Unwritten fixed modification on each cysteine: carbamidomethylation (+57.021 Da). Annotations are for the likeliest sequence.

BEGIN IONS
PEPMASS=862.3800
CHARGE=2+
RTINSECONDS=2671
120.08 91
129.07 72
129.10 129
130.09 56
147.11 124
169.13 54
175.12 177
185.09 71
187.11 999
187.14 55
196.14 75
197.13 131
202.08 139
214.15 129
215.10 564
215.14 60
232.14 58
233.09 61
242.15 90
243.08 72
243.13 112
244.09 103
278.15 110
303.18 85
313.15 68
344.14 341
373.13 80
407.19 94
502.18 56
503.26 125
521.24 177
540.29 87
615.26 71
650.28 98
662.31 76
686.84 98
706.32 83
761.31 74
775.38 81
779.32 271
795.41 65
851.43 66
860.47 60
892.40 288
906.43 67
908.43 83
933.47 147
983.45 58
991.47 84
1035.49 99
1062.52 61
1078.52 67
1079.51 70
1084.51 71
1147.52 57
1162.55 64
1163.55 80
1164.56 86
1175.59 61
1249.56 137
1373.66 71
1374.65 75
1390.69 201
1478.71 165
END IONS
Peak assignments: a2+ (187.11) | b2+ (215.10) | b3+ (344.14) | y7+ (892.40) | y6+ (779.32) | y4+ (521.24) | internal NS (202.08) | y11+ (1249.56) | y1-H2O+ (129.10) | y1+ (147.11) | internal IE (243.13) | y2+ (278.15) | internal EN (244.09) | y5+ (650.28) | y3+ (407.19) | y8+ (991.47) | internal EEN (373.13) | y6-H2O+ (761.31) | internal IE-CO (215.14) | internal EENE (502.18) | y1-NH3+ (130.09)
What it could be:
* DVEMGNSVIEENEMK - 99%
Chemical formula: C69H114N18O29S2 | Error: +0.8 ppm | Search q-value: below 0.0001 | Protein match: Excitatory amino acid transporter 1 (SLC1A3, P43003) | Neutral mass: 1722.745 Da

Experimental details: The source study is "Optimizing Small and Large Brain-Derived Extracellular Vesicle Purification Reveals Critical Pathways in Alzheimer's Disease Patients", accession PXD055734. Derived from Homo sapiens. Sample conditions: material: brain-derived extracellular vesicles (prefrontal cortex, post-mortem); clinical group: Alzheimer's disease; extract: enriched-large extracellular vesicles; brain dissociation enzyme: collagenase. Enzyme used for proteolysis: trypsin. How were the spectra acquired? On Q Exactive, using HCD.